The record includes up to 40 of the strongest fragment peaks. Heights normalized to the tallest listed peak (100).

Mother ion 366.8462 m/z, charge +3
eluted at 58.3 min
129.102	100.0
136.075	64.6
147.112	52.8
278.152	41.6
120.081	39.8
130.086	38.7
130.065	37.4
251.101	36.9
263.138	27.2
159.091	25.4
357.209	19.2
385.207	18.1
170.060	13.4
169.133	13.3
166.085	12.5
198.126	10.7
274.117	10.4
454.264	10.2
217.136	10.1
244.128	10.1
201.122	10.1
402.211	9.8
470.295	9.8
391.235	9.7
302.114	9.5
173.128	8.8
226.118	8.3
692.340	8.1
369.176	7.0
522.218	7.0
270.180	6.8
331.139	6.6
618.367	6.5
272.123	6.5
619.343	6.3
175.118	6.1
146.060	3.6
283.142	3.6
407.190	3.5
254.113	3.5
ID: DYKDWLMK
Confidence in the match: 0.99
PTMs: none | Monoisotopic mass: 1097.5216 Da | Share of listed intensity explained: 58% | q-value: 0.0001 | Source protein: DNA-dependent protein kinase catalytic subunit (Prkdc, P97313) | Protein positions: 3838-3845 | Species: Mus musculus | Measured neutral mass: 1097.517 Da | Residues the ladder does not order: D1-K3
Peak identities:
y1	147.11
y2	278.15
y3	391.24
y5	692.34
b3	407.19
b4	522.22
y1-H2O	129.10
y1-NH3	130.09
y6-NH3²⁺	402.21
a2	251.10
internal KD	244.13
internal DW-CO	274.12
internal DW	302.11
immonium Y	136.08
immonium W	159.09

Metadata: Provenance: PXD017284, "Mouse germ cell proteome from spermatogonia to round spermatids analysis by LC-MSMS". Source organism: Mus musculus. Protease: trypsin. The spectra come from Q Exactive HF, and fragmentation was by HCD.